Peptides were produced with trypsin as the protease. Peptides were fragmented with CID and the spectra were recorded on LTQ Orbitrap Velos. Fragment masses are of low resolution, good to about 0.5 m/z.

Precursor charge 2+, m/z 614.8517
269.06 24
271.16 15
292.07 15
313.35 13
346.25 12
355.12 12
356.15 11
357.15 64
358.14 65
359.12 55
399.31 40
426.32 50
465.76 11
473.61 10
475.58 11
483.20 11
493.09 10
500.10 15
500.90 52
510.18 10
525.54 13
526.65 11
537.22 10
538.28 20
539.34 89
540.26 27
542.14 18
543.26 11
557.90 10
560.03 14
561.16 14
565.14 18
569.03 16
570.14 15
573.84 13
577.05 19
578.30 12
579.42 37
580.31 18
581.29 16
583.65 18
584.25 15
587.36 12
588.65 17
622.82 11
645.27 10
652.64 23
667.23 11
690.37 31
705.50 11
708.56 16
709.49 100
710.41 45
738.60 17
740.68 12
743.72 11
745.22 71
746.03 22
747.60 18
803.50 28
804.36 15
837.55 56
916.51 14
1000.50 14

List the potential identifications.
DLYQGLLLQR[Label:13C(6)15N(4)] - almost certain

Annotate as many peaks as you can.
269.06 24 n/a
271.16 15 n/a
292.07 15 n/a
313.35 13 y(2)
346.25 12 n/a
355.12 12 n/a
356.15 11 n/a
357.15 64 n/a
358.14 65 n/a
359.12 55 n/a
399.31 40 n/a
426.32 50 y(3)
465.76 11 n/a
473.61 10 n/a
475.58 11 n/a
483.20 11 n/a
493.09 10 n/a
500.10 15 n/a
500.90 52 y(8)++
510.18 10 n/a
525.54 13 n/a
526.65 11 n/a
537.22 10 n/a
538.28 20 n/a
539.34 89 y(4)
540.26 27 y(4) isotope
542.14 18 n/a
543.26 11 n/a
557.90 10 n/a
560.03 14 n/a
561.16 14 n/a
565.14 18 n/a
569.03 16 n/a
570.14 15 n/a
573.84 13 n/a
577.05 19 n/a
578.30 12 n/a
579.42 37 n/a
580.31 18 n/a
581.29 16 n/a
583.65 18 n/a
584.25 15 n/a
587.36 12 n/a
588.65 17 n/a
622.82 11 n/a
645.27 10 n/a
652.64 23 n/a
667.23 11 n/a
690.37 31 b(6)
705.50 11 n/a
708.56 16 n/a
709.49 100 y(6)
710.41 45 y(6) isotope
738.60 17 n/a
740.68 12 n/a
743.72 11 n/a
745.22 71 n/a
746.03 22 n/a
747.60 18 n/a
803.50 28 b(7)
804.36 15 b(7) isotope
837.55 56 y(7)
916.51 14 b(8)
1000.50 14 y(8)

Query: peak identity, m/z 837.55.
m/z 837.55, ion y(7), the last 7 residues (QGLLLQR), charge 1+.

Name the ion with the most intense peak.
The identity of the m/z 709.49 peak is y(6): the last 6 residues (GLLLQR), charge 1+.

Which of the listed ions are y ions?
y2, y3, y4, y6, y7 and y8.